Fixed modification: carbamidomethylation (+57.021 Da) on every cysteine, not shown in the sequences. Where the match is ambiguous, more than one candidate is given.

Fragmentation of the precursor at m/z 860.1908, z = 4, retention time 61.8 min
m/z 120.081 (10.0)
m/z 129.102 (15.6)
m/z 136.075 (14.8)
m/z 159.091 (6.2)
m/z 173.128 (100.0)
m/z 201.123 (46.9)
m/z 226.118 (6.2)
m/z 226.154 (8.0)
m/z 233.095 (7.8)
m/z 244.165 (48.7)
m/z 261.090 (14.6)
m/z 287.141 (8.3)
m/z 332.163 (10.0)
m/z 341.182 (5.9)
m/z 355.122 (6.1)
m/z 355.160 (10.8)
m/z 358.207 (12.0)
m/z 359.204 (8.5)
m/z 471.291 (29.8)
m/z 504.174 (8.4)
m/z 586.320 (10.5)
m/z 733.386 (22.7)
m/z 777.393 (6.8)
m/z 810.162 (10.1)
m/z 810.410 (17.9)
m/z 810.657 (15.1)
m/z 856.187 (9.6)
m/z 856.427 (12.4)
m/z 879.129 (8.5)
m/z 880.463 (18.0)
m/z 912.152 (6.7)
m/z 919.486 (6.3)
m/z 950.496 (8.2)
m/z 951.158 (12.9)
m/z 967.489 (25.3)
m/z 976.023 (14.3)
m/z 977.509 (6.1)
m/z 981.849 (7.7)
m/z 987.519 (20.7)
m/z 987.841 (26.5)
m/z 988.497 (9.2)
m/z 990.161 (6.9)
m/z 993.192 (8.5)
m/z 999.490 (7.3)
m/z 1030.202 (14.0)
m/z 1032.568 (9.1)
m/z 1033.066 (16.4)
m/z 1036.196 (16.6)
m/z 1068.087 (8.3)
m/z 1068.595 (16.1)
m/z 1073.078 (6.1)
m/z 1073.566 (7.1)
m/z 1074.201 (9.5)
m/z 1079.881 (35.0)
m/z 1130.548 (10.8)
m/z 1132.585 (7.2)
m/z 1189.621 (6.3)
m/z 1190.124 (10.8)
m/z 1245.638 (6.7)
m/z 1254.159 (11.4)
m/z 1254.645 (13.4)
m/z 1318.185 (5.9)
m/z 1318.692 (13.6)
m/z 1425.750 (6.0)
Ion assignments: y2 (244.17), y3 (358.21), y4 (471.29), y5 (586.32), y6 (733.39), y7 (880.46), y8 (967.49), y9 (1130.55), y14++ (919.49), y15++ (976.02), y16++ (1032.57), y17++ (1068.09), y19++ (1189.62), y20++ (1254.16), y21++ (1318.19), y21+++ (879.13), y22+++ (912.15), y23+++ (950.50), y24+++ (993.19), y25+++ (1036.20), y26+++ (1079.88), y26++++ (810.16), b2 (201.12), b3 (332.16), b18++ (1073.08), y1-H2O (129.10), y2-H2O (226.15), y3-NH3 (341.18), y20-NH3++ (1245.64), a2 (173.13), internal ME-CO (233.10), internal ME (261.09), internal MEQD (504.17), immonium F (120.08), immonium Y (136.08), y26++++ iso1 (810.41), y26++++ iso2 (810.66), y16++ iso1 (1033.07), y17++ iso1 (1068.60), y19++ iso1 (1190.12), y21++ iso1 (1318.69)
Rank 1: SLMEQDVKENEALLLRFKYYSFFDLNPK
Estimated probability: 99%
Explained intensity: 75%; Backbone bonds with an ion: 21 of 27; Protein match: Fermitin family homolog 2 (FERMT2, Q96AC1); Protein positions: 258-285; Taxon: Homo sapiens; Observed mass: 3436.734 Da; Residues whose order the peaks leave open: S1-L2, N10-E11, L15-K18, P27-K28

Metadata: The sample was obtained from Homo sapiens. Proteolytic enzyme: trypsin. Dissociation method: HCD.